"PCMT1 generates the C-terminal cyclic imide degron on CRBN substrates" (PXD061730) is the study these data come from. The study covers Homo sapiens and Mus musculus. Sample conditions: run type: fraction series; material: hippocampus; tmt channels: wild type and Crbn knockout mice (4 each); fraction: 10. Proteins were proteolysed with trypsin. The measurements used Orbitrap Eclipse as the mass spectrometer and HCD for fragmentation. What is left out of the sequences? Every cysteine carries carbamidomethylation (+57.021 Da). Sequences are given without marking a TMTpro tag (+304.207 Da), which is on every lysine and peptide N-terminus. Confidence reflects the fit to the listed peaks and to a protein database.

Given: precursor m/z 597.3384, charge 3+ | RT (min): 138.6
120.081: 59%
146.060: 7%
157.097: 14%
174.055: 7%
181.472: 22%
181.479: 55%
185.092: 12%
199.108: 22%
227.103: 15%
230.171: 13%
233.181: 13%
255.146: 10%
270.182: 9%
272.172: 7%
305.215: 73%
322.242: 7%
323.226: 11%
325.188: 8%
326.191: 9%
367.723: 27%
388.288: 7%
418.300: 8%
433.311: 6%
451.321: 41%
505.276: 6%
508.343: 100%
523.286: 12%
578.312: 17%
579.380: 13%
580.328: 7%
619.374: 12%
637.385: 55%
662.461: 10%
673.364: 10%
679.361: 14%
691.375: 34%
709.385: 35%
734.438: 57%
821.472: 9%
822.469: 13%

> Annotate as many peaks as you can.
451.321 [y1], 508.343 [y2], 637.385 [y3], 734.438 [y4], 367.723 [y4++], 821.472 [y5], 523.286 [b1], 709.385 [b3], 822.469 [b4], 433.311 [y1-H2O], 619.374 [y3-H2O], 691.375 [b3-H2O], 157.097 [int(SP-CO)], 185.092 [int(SP)], 199.108 [int(PE-CO)], 227.103 [int(PE)], 120.081 [F immonium], 305.215 [intact tag]

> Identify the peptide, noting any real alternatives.
W[Dioxidation]VSIFSPEGK - 90%

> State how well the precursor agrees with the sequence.
The theoretical value, m/z 597.3375, yields a relative error of +1.5 ppm.

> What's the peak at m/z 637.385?
m/z 637.385 = y3; the last 3 residues (EGK), charge 1+.

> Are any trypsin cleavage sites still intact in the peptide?
The peptide contains none.